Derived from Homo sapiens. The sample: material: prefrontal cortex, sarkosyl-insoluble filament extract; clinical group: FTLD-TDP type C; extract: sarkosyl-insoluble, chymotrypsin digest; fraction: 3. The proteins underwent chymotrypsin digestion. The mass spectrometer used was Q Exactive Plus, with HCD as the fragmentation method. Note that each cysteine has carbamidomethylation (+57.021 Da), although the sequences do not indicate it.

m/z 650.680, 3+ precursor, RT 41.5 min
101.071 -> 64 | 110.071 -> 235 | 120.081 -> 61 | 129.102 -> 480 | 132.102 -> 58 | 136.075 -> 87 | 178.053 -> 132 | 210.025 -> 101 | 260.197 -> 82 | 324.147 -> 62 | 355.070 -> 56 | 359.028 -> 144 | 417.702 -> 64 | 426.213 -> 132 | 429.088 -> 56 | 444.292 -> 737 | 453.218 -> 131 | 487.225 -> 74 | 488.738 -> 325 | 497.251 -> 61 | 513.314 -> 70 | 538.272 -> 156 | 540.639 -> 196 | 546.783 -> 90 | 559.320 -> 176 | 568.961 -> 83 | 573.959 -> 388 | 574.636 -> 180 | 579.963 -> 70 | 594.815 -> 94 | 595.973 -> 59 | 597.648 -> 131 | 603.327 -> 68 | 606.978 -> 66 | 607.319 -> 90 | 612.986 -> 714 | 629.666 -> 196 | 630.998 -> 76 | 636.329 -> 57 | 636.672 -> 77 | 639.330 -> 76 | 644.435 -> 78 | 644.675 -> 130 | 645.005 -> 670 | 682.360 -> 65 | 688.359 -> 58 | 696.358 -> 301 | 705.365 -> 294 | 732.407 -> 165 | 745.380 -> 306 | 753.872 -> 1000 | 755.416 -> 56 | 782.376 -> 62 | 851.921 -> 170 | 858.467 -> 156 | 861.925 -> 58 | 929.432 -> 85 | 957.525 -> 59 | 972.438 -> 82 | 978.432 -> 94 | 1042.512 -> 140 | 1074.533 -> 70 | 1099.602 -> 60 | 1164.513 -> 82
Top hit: SNERHARAAVLGEN[Deamidated]GRVL, confident
Modified residues: deamidation on N14 | Monoisotopic mass: 1949.0191 Da | Share of listed intensity explained: 55% | Protein match: RNA-binding protein Raly (RALY, Q9UKM9) | Location: 63-80 | Organism: Homo sapiens | Order taken from the database: S1-E3, H5-R7, R16-V17
Labelled peaks: 110.07 = immonium H, 132.10 = y1, 417.70 = b7-NH3^2+, 426.21 = b7^2+, 444.29 = y4, 453.22 = b8-NH3^2+, 487.23 = b4, 488.74 = b9-NH3^2+, 497.25 = b9^2+, 538.27 = b10-NH3^2+, 540.64 = y15^3+, 546.78 = b10^2+, 559.32 = y5, 594.82 = b11-NH3^2+, 603.33 = b11^2+, 644.68 = precursor-H2O^3+, 645.01 = precursor-NH3^3+, 688.36 = y6, 696.36 = b13^2+, 732.41 = y14^2+, 745.38 = y7, 753.87 = b14^2+, 782.38 = b15^2+, 851.92 = b16-NH3^2+, 858.47 = y8, 957.53 = y9, 1099.60 = y11